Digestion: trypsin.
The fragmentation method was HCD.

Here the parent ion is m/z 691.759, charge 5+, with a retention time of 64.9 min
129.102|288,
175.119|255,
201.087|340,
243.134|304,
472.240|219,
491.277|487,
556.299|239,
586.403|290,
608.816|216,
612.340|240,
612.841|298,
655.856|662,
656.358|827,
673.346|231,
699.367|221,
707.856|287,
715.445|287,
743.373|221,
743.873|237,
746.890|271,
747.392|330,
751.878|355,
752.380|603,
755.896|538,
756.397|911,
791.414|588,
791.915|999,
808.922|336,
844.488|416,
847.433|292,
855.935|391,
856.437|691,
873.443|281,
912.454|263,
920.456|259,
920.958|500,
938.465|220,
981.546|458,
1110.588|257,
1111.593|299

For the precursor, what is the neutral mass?
Multiplying (m/z − 1.00728) by 5 gives a neutral mass of 3453.759 Da.

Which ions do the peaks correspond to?
175.119 is y(1), 586.403 is y(5), 715.445 is y(6), 844.488 is y(7), 981.546 is y(8), 491.277 is y(8)(2+), 1110.588 is y(9), 612.340 is y(10)(2+), 655.856 is y(11)(2+), 755.896 is y(13)(2+), 791.414 is y(14)(2+), 855.935 is y(15)(2+), 920.456 is y(16)(2+), 699.367 is b(6), 608.816 is b(10)(2+), 751.878 is b(13)(2+), 746.890 is y(13)-18(2+), 201.087 is int EA, 243.134 is int LE, 612.841 is y(10)(2+) M+1, 656.358 is y(11)(2+) M+1, 747.392 is y(13)-18(2+) M+1, 752.380 is b(13)(2+) M+1, 756.397 is y(13)(2+) M+1, 791.915 is y(14)(2+) M+1, 856.437 is y(15)(2+) M+1, 920.958 is y(16)(2+) M+1, 1111.593 is y(9) M+1

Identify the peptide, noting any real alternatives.
KQLEAEKM[+15.9949]ELQSALEEAEASLEHEEGKILR
How sure: 0.99

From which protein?
Myosin-7 (MYH7, P12883), residues 1531 to 1560.

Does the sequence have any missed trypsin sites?
3, located after K1, K7 and K27.

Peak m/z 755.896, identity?
The ion y(13)(2+) accounts for m/z 755.896: the last 13 residues (EASLEHEEGKILR), charge 2+.